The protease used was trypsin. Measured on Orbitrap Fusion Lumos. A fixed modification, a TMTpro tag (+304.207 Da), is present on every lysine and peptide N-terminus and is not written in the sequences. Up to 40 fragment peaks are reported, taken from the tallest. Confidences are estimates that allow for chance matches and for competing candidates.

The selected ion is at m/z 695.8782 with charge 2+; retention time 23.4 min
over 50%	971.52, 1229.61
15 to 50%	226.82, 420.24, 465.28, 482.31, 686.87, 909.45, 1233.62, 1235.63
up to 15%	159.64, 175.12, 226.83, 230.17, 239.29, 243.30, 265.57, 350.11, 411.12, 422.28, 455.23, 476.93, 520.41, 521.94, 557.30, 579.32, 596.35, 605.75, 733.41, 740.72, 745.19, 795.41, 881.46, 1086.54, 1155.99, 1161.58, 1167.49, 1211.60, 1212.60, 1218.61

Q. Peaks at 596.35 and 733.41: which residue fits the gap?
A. The gap equals 137.06 and corresponds to histidine (H), which has a residue mass of 137.06.

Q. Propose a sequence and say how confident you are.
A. DHTHNPPIR, probability 0.99

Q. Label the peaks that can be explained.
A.
- 175.12: y1
- 420.24: b1
- 455.23: b5^2+
- 465.28: y4-NH3
- 482.31: y4
- 557.30: b2
- 579.32: y5-NH3
- 596.35: y5
- 686.87: precursor-H2O^2+
- 733.41: y6
- 795.41: b4
- 881.46: a5
- 909.45: b5
- 971.52: y8

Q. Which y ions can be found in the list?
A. y1, y4, y5, y6 and y8.

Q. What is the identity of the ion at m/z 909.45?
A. The identity of the m/z 909.45 peak is b5: the first 5 residues (DHTHN), charge 1+.